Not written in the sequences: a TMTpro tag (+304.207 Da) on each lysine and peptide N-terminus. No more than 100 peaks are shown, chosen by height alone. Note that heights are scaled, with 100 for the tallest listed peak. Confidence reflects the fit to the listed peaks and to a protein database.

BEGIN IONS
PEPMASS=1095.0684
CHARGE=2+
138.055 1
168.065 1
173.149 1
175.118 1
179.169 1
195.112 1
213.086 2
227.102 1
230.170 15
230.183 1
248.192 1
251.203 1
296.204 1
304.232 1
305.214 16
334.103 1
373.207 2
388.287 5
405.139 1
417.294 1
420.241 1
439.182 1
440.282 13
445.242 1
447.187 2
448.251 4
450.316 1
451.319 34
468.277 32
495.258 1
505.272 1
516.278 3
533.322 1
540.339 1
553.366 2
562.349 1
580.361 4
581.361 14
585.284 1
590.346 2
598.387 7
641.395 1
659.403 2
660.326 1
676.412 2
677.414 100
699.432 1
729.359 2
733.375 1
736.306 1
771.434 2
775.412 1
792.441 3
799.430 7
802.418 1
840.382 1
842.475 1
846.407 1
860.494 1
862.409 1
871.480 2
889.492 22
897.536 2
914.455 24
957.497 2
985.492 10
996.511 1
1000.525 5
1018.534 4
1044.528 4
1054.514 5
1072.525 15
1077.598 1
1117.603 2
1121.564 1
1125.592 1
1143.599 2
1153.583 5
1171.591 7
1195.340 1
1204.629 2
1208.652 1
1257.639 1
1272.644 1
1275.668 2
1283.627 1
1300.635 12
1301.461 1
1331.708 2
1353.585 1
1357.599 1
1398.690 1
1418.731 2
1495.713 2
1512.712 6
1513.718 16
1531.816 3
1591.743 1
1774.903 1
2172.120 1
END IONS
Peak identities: PD internal (213.086); EP internal (227.102); whole tag (305.214); W(diox)D internal (334.103); W(diox)DA internal (405.139); EPDP internal (439.182); a1 (440.282); LW(diox)D internal (447.187); y1 (451.319); b1 (468.277); a2 (553.366); y2-H2O (562.349); y2 (580.361); b2 (581.361); y3-H2O (659.403); y3 (677.414); a3 (771.434); y4-NH3 (775.412); y4 (792.441); b3 (799.430); y5-H2O (871.480); y5 (889.492); b4 (914.455); a5 (957.497); b5 (985.492); y6-H2O (1000.525); y6 (1018.534); a6 (1044.528); b6-H2O (1054.514); b6 (1072.525); y7 (1117.603); a7 (1143.599); b7-H2O (1153.583); b7 (1171.591); y8 (1204.629); a8 (1272.644); y9 (1275.668); b8 (1300.635); b10 (1512.712); b11-H2O (1591.743)
Peptide: YLW(diox)DASVEPDPEK
Posterior probability: 0.90
Formula: C87[13C]14H151N17[15N]4O32 | Mass error: +1.7 ppm | Bonds covered: 12 of 12 | Protein match: NADH dehydrogenase [ubiquinone] 1 beta subcomplex subunit 7 (Ndufb7, Q9CR61) | Residues whose order the peaks leave open: none

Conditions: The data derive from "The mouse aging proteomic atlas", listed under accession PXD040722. The origin of the sample is Mus musculus. Conditions of this sample: strain: C57BL/6J; genotype: wild type; mixed in run: ages 6, 15, 24 and 30 months. Digestion of the proteins employed trypsin. Instrument = Orbitrap Fusion Lumos.